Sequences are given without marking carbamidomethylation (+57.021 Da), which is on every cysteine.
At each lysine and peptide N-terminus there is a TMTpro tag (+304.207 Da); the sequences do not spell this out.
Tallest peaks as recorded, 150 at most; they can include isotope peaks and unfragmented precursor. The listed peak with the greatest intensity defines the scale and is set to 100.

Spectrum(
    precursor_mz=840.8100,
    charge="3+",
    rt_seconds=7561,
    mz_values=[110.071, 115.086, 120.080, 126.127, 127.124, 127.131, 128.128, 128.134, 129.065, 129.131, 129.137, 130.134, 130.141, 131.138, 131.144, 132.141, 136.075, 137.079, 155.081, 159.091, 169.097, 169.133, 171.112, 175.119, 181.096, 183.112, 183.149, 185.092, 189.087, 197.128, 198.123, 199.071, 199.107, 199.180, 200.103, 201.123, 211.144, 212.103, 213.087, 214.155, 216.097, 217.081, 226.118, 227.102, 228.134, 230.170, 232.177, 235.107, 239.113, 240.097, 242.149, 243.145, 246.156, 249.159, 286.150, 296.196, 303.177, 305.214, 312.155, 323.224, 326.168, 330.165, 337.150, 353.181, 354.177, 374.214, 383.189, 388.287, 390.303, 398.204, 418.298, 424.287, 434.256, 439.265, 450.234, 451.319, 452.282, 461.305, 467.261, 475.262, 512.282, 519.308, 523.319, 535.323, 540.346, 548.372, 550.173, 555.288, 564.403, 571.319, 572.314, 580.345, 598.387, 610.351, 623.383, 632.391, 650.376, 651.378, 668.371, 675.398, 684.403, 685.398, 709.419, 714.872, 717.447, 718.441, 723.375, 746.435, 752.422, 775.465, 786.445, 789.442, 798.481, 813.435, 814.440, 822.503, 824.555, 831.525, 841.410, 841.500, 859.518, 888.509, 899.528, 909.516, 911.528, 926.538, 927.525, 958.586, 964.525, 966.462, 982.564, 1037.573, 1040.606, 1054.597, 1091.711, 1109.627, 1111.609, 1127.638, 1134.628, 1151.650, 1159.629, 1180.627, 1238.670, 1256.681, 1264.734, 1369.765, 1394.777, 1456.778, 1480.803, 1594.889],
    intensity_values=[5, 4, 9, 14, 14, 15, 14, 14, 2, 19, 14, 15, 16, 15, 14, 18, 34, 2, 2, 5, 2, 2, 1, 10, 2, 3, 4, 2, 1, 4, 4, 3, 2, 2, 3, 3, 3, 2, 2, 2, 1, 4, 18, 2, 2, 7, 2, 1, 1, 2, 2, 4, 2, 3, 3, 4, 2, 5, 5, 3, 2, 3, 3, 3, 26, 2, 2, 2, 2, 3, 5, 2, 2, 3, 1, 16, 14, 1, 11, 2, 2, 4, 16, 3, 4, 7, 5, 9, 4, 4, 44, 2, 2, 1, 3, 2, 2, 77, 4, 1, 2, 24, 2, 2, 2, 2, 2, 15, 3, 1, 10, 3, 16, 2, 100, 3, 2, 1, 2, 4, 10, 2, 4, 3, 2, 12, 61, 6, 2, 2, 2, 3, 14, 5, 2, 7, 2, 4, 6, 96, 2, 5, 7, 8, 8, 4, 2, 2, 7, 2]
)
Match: FAQYLISELPQQILPTAQR, very strong, 99%
PTMs: only the fixed ones
Calculated monoisotopic mass: 2519.4072 Da
Share of listed intensity explained: 79%
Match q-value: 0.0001
Assigned peaks: y1 = 175.119 | y2 = 303.177 | y3 = 374.214 | y4 = 475.262 | y5 = 572.314 | y6 = 685.398 | y7 = 798.481 | y8 = 926.538 | y9 = 1054.597 | y10 = 1151.650 | y11 = 1264.734 | y13 = 1480.803 | b1 = 452.282 | b2 = 523.319 | b3 = 651.378 | b4 = 814.440 | b5 = 927.525 | b6 = 1040.606 | b7 = 1127.638 | b8 = 1256.681 | b9 = 1369.765 | b11 = 1594.889 | y2-NH3 = 286.150 | y5-NH3 = 555.288 | y6-NH3 = 668.371 | y9-NH3 = 1037.573 | y10-NH3 = 1134.628 | b5-H2O = 909.516 | b7-H2O = 1109.627 | b8-H2O = 1238.670 | a1 = 424.287 | a3 = 623.383 | a4 = 786.445 | a5 = 899.528 | int(PT-CO) = 171.112 | int(PT-H2O) = 181.096 | int(IS-H2O) = 183.112 | int(LP-CO) = 183.149 | int(SE-CO) = 189.087 | int(PQ-CO) = 198.123 | int(SE-H2O) = 199.071 | int(PT) = 199.107 | int(AQ) = 200.103 | int(IS) = 201.123 | int(LP) = 211.144 | int(QI-CO) = 214.155 | int(SE) = 217.081 | int(PQ) = 226.118 | int(QI) = 242.149 | int(ISE-H2O) = 312.155 | int(ISE) = 330.165 | int(PQQ) = 354.177 | int(PTAQ) = 398.204 | int(LPQQ) = 467.261 | int(PQQIL) = 580.345 | immonium F = 120.080 | immonium Y = 136.075 | intact tag = 305.214 | tag reporter = 126.127 | tag reporter = 127.124 | tag reporter = 127.131 | tag reporter = 128.128 | tag reporter = 128.134 | tag reporter = 129.131 | tag reporter = 129.137 | tag reporter = 130.134 | tag reporter = 130.141 | tag reporter = 131.138 | tag reporter = 131.144 | tag reporter = 132.141 | immonium Y iso1 = 137.079

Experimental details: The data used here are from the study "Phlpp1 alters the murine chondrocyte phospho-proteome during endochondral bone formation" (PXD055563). The sample was taken from Mus musculus. Recorded for this sample: material: chondrocytes; extract: total protein (unenriched); fraction: 10. Digestion enzyme: trypsin. Mass spectrometer: Orbitrap Fusion Lumos.